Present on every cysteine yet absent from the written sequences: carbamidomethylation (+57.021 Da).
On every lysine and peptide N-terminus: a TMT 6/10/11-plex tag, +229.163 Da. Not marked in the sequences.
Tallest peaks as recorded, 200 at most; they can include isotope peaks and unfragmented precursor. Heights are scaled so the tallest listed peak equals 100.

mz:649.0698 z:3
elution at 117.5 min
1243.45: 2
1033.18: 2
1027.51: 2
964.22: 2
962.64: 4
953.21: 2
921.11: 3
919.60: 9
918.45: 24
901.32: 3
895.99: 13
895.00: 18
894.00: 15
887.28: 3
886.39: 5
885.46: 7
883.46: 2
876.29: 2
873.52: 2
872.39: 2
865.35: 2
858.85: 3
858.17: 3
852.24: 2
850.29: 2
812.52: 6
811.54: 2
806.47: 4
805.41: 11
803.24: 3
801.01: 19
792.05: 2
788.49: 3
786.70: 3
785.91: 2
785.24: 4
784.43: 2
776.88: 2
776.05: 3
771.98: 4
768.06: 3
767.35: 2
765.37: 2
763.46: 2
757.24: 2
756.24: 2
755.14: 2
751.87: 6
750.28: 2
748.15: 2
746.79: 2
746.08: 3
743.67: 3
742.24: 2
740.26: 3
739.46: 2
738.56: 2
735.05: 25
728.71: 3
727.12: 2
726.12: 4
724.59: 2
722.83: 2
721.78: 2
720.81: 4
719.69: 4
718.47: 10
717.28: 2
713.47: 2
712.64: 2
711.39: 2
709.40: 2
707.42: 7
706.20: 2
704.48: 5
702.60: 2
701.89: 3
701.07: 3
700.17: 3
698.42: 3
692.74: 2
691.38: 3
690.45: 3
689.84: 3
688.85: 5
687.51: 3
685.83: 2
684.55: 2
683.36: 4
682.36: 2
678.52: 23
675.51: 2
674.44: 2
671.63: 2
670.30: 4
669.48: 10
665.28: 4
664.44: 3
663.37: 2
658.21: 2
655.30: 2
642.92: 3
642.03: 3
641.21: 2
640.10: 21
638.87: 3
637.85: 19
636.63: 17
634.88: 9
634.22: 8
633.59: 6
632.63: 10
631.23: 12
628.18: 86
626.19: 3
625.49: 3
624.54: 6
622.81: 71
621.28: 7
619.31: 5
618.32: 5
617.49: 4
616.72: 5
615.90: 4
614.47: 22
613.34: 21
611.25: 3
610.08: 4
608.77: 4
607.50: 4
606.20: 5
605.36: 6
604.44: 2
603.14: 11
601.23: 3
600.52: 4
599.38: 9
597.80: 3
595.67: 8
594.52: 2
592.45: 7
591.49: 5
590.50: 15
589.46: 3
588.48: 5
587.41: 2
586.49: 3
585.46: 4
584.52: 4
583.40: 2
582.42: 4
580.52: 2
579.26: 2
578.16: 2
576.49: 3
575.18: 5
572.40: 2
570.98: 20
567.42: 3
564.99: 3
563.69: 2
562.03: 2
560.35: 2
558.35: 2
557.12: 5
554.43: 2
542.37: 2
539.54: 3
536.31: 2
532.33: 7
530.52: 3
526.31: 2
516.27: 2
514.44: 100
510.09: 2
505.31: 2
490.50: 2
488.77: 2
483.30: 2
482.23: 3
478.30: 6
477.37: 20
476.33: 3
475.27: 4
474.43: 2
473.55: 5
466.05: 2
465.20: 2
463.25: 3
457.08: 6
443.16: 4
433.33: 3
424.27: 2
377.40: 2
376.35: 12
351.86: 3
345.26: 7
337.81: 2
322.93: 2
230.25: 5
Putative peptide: DKPIDISQLTK [very high, 99%]
Modifications: only the fixed ones
Formula: C79[13C]12H156N17[15N]3O25
Calculated mass: 1944.1864 Da
Intensity explained: 35%
Backbone bonds with an ion: 8 of 10
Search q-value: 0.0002
Measured neutral mass: 1944.188 Da
Assignments: b_1+ at 345.26 | y_1+ at 376.35 | y_1+ 13C at 377.40 | y_2+ at 477.37 | y_2+ 13C at 478.30 | b_5++ at 514.44 | b_6++ at 570.98 | y_3+ at 590.50 | y_3+ 13C at 591.49 | b_7++ at 614.47 | y_9++ at 622.81 | b_8-H2O++ at 669.48 | b_8++ at 678.52 | y_4+ at 718.47 | b_9++ at 735.05 | y_10++ at 801.01 | y_5+ at 805.41 | y_5+ 13C at 806.47 | y_6+ at 918.45 | y_6+ 13C at 919.60

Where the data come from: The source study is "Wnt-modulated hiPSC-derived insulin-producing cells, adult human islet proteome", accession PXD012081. Sampled organism(s): Homo sapiens. Experimental condition: run type: fraction series; material: hiPSC-derived pancreatic endocrine cells and adult pancreatic islets (mixed in TMT pool); extract: basic pH reversed-phase peptide fraction. For digestion, trypsin was used. MS/MS on Orbitrap Fusion, fragmentation by CID. Fragment m/z values are accurate only to about 0.5.